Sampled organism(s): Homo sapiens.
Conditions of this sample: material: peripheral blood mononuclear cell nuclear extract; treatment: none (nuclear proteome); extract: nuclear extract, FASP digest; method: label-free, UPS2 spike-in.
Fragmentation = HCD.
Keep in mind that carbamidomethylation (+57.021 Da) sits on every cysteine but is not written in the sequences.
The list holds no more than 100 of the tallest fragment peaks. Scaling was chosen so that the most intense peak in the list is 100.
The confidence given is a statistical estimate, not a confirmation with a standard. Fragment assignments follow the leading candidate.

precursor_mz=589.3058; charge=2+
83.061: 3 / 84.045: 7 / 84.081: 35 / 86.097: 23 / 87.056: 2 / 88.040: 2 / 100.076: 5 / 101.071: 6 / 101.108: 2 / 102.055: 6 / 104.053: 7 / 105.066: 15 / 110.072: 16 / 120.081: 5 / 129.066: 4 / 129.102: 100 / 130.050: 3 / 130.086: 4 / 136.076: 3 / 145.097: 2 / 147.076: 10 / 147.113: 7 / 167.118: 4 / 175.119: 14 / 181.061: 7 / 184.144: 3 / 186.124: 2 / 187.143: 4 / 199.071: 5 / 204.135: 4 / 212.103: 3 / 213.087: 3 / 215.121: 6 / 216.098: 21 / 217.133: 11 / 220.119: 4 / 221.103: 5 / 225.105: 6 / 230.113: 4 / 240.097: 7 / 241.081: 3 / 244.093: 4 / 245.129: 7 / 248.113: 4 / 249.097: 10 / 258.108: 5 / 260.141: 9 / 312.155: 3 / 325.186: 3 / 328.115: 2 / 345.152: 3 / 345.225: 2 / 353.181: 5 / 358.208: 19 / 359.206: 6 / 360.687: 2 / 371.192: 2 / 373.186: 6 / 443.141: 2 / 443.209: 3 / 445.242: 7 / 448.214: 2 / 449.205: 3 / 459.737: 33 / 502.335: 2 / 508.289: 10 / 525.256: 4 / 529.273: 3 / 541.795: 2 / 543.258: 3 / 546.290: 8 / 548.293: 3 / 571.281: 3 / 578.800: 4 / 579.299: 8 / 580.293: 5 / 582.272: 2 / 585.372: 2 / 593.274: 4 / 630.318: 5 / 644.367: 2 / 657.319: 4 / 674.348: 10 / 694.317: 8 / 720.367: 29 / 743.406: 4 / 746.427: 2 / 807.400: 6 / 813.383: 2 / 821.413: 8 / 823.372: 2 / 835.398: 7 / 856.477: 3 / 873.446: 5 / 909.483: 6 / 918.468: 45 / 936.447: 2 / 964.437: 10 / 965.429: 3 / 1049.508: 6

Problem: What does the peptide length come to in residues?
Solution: Length: 11 residues.

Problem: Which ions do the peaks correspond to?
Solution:
147.113: y1 +K
204.135: y2 +G
358.208: y4 +PG
445.242: y5 +S
546.290: y6 +T
674.348: y7 +Q
821.413: y8 +F
918.468: y9 +P
459.737: y9^2
1049.508: y10 +M
525.256: y10^2
260.141: b2 +KM
129.102: y1-H2O
130.086: y1-NH3
186.124: y2-H2O
657.319: y7-NH3
101.108: a1
580.293: p-H2O^2
212.103: int(PGG)
373.186: int(PFQ)
84.045: immonium Q-NH3
84.081: immonium K-NH3
101.071: immonium Q
104.053: immonium M
120.081: immonium F

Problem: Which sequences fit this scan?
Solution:
1. KMPFQTSPGGK (confidence 99%)

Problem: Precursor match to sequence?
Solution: From the calculated m/z, 589.3053, an error of +0.8 ppm follows.